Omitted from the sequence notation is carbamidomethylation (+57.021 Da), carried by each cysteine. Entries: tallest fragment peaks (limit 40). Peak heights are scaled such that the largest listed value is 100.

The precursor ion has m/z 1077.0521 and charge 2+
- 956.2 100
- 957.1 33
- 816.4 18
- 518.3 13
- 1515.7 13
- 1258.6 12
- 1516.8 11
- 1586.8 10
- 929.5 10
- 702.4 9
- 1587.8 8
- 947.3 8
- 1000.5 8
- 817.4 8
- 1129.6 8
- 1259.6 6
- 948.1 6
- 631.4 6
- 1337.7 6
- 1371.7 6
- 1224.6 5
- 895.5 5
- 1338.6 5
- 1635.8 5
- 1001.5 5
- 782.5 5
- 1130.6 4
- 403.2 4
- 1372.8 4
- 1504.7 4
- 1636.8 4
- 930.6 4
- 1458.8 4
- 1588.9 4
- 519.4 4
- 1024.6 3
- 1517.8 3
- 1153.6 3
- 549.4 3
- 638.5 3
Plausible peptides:
1) EIPQVAGSLEEALNALDLDR, probability 0.99
PTMs: none; Monoisotopic mass: 2152.1012 Da; Bonds covered: 14 of 19; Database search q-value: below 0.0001; Precursor neutral mass: 2152.090 Da; Order taken from the database: E1-I2, P3-V5, L18-R20
Fragment annotation: [(956.2, "y(18)++"), (816.4, "y(7)"), (518.3, "y(4)"), (1515.7, "y(14)"), (1258.6, "y(11)"), (1516.8, "y(14) isotope"), (1586.8, "y(15)"), (929.5, "y(8)"), (702.4, "y(6)"), (1587.8, "y(15) isotope"), (947.3, "y(18)-H2O++"), (1000.5, "y(9)"), (817.4, "y(7) isotope"), (1129.6, "y(10)"), (1259.6, "y(11) isotope"), (631.4, "y(5)"), (1337.7, "b(13)"), (1371.7, "y(12)"), (1224.6, "b(12)"), (895.5, "b(9)"), (1338.6, "b(13) isotope"), (1635.8, "b(16)"), (1001.5, "y(9) isotope"), (782.5, "b(8)"), (1130.6, "y(10) isotope"), (403.2, "y(3)"), (1372.8, "y(12) isotope"), (1504.7, "b(15)-H2O"), (1636.8, "b(16) isotope"), (930.6, "y(8) isotope"), (1458.8, "y(13)"), (519.4, "y(4) isotope"), (1024.6, "b(10)"), (1153.6, "b(11)"), (549.4, "b(5)-H2O"), (638.5, "b(6)")]

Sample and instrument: Proteins were subjected to digestion with trypsin. Analysis was carried out on LTQ Orbitrap Velos. Low-resolution MS/MS; allow 0.5 m/z on fragment masses.